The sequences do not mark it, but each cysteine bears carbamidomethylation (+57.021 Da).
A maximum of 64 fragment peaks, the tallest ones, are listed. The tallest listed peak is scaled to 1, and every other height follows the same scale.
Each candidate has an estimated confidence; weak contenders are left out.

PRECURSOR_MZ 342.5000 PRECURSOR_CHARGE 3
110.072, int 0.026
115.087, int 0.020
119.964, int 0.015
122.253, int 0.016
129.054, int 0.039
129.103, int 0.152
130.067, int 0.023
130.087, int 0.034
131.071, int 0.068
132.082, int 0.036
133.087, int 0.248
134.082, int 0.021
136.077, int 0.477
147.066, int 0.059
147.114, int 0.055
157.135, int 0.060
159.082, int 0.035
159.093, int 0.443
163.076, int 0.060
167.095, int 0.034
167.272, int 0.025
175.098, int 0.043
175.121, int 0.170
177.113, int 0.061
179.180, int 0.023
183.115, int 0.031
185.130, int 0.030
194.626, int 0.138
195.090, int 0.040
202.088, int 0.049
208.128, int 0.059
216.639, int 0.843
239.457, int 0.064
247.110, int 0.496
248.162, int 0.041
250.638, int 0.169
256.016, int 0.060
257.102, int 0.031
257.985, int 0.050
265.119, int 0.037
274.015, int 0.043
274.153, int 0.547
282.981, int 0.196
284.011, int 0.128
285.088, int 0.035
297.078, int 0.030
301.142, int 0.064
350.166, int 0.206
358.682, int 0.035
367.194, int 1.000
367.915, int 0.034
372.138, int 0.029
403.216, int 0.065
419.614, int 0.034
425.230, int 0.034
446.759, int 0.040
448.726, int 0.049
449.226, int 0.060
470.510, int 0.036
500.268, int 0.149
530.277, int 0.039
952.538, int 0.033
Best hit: EYWDTRR
Match confidence: 0.95
Matched intensity: 51%
Bonds covered: 5 of 6
Organism: Homo sapiens
Precursor neutral mass: 1024.478 Da
Order not fixed by the main ion series: T5-R6
Matched peaks: 136.077 imm(Y) | 159.093 imm(W) | 175.121 y1 | 208.128 y3-NH3²⁺ | 216.639 y3²⁺ | 265.119 a2 | 274.153 y4²⁺ | 358.682 y5-NH3²⁺ | 367.194 y5²⁺ | 448.726 y6²⁺ | 530.277 y4-NH3

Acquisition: Organism of origin: Homo sapiens. The proteins had been digested by trypsin. Peptide fragmentation: HCD.